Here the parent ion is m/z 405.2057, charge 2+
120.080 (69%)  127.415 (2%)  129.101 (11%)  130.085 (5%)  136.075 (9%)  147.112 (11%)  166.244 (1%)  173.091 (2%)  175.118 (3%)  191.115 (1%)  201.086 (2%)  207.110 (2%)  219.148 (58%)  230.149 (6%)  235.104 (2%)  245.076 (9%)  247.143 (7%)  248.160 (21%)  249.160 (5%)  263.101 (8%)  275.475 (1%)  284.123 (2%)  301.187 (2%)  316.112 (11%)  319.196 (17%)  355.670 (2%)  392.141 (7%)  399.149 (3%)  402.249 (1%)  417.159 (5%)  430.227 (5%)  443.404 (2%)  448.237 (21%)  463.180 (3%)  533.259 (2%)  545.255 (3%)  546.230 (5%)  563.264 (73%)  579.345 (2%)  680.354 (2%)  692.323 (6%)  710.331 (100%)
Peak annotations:
147.112 → y1
248.160 → y2
319.196 → y3
448.237 → y4
563.264 → y5
710.331 → y6
355.670 → y6++
247.143 → b2
129.101 → y1-H2O
130.085 → y1-NH3
230.149 → y2-H2O
301.187 → y3-H2O
430.227 → y4-H2O
545.255 → y5-H2O
692.323 → y6-H2O
219.148 → a2
173.091 → internal AT
201.086 → internal EA
235.104 → internal FD-CO
245.076 → internal DE
263.101 → internal FD
316.112 → internal DEA
392.141 → internal FDE
417.159 → internal DEAT
463.180 → internal FDEA
120.080 → immonium F
Match: VFDEATK - 99%
Modifications: none | Molecular formula: C36H56N8O13 | Calculated monoisotopic mass: 808.3967 Da | Error: +0.2 ppm | Bond coverage: 6 of 6 | Order not shown by the fragments: none

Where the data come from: Biological source: Caenorhabditis elegans. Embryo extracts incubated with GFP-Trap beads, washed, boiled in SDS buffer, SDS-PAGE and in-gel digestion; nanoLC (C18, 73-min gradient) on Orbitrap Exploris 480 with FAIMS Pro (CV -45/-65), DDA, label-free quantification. Sample details: material: embryos; treatment: heat stress (26 °C); extract: GFP-Trap immunoprecipitation. The digestion used trypsin. MS instrument: Orbitrap Exploris 480 | fragmentation: HCD.